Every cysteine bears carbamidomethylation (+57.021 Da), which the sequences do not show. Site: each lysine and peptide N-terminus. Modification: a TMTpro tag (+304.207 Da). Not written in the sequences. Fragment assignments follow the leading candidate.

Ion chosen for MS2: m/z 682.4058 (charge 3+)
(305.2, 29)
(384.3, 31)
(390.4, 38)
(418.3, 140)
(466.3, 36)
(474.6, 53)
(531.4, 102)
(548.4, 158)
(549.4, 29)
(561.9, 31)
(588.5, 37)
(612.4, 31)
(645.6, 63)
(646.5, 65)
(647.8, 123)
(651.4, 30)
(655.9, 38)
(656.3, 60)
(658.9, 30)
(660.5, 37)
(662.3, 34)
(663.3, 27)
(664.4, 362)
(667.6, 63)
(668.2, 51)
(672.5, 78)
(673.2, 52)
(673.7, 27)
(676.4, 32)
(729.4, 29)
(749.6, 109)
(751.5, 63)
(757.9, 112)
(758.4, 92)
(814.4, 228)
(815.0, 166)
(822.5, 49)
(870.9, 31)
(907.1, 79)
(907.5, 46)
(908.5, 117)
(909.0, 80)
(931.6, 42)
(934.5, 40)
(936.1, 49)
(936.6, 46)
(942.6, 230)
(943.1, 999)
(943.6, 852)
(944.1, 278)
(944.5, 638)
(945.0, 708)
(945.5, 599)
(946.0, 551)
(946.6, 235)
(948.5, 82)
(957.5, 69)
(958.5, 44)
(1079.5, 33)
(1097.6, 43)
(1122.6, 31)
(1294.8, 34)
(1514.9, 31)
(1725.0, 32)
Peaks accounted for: y2 +PK (548.4); y5 +PFR (948.5); y7 +SS (1122.6); y7++ (561.9); y8++ +T (612.4); y9 +A (1294.8); y9++ (647.8); y10++ +Y (729.4); y11 +G (1514.9); y11++ (757.9); y12++ +L (814.4); b1 +L (418.3); b2 +L (531.4); b3 +G (588.5); b4 +Y (751.5); b5 +A (822.5); b8 +TSS (1097.6); b11++ +PFR (749.6); y5-NH3 (931.6); a1 (390.4)
Top hit: LLGYATSSPFRPK, highly likely, 90%
Chemical formula: C83[13C]14H155N19[15N]4O24
Matched intensity: 17%
Bond coverage: 8 of 12
Protein's organism: Streptomyces formicae
Observed mass: 2044.196 Da

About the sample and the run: The sample is from Streptomyces formicae. The enzyme used for digestion was trypsin. Instrument = Orbitrap Eclipse; fragmentation = CID. Fragment masses are of low resolution, good to about 0.5 m/z.